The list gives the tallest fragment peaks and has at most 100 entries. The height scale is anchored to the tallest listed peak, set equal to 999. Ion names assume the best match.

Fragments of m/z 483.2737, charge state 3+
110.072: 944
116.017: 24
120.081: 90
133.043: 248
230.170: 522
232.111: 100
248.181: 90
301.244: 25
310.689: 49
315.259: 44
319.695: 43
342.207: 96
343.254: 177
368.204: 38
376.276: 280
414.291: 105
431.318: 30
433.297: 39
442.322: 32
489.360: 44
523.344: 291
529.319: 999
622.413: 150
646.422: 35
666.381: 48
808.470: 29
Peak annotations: [(376.276, "y1"), (523.344, "y2"), (622.413, "y3"), (343.254, "b1"), (414.291, "b2"), (529.319, "b3"), (666.381, "b4"), (315.259, "a1"), (110.072, "imm(H)"), (120.081, "imm(F)"), (133.043, "imm(C(cam))"), (230.170, "whole tag")]
Proposed peptide: [TMT6plex]-IADHC[Carbamidomethyl]VFK[TMT6plex]
Confidence: 99%
Runners-up: -
Modified residues: a TMT 6/10/11-plex tag on the N-terminus, carbamidomethylation on C5 and a TMT 6/10/11-plex tag on K8 | Elemental formula: C60[13C]8H108N14[15N]2O16S | Calculated monoisotopic mass: 1446.8059 Da | Precursor mass error: -4.6 ppm | Intensity explained: 85% | Backbone bonds with an ion: 7 of 7 | Observed mass: 1446.799 Da

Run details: Organism(s): Danio rerio. Sample conditions: material: liver; time: 21 days exposure. Peptides were produced with trypsin as the protease. Analysis was carried out on Q Exactive.